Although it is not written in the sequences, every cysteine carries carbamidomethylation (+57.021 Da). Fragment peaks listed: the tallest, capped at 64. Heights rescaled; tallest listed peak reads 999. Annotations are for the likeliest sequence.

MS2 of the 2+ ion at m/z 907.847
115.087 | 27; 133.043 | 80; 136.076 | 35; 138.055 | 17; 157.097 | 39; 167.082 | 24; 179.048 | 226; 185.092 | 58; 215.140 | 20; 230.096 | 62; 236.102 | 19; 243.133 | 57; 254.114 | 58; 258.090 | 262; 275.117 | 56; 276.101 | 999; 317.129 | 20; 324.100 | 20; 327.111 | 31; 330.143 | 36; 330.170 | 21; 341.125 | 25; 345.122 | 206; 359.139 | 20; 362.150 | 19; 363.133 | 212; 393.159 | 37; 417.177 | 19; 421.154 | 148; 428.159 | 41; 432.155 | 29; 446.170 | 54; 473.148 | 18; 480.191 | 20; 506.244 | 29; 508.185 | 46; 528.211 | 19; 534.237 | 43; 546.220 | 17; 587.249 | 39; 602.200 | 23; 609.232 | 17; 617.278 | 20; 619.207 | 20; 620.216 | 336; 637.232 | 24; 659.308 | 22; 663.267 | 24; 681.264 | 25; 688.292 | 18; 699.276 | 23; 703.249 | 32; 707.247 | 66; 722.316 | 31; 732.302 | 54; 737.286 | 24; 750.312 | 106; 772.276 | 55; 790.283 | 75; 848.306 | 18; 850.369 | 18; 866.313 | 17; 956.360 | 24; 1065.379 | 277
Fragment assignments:
| m/z | ion |
|---|---|
| 276.101 | y2 |
| 620.216 | y5 |
| 1065.379 | y9 |
| 258.090 | y2-H2O |
| 179.048 | y1 |
| 363.133 | y3 |
| 345.122 | y3-H2O |
| 421.154 | int(PCY) |
| 750.312 | b6 |
| 133.043 | immonium C(cam) |
| 790.283 | y7-H2O |
| 707.247 | y6 |
| 185.092 | int(SP) |
| 243.133 | b2 |
| 446.170 | int(PCTS) |
| 732.302 | b6-H2O |
| 508.185 | int(SPCY) |
| 157.097 | int(SP-CO) |
| 587.249 | b5 |
| 136.076 | immonium Y |
| 703.249 | int(PCTSPC) |
| 722.316 | a6 |
| 432.155 | int(SPCS) |
| 341.125 | int(PCT-H2O) |
| 167.082 | int(SP-H2O) |
| 602.200 | y5-H2O |
| 324.100 | int(CY) |
| 359.139 | int(PCT) |
| 215.140 | a2 |
ID: IESPCYPCTSPCSPC (near certain, 99%)
Molecular formula: C73H111N19O27S4; Calculated monoisotopic mass: 1813.6780 Da; Share of listed intensity explained: 79%; Cleavages seen: 8 of 14; Protein: Outer dense fiber protein 1 (ODF1, Q14990)

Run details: The biological source of the sample is Homo sapiens. Fragmentation | HCD.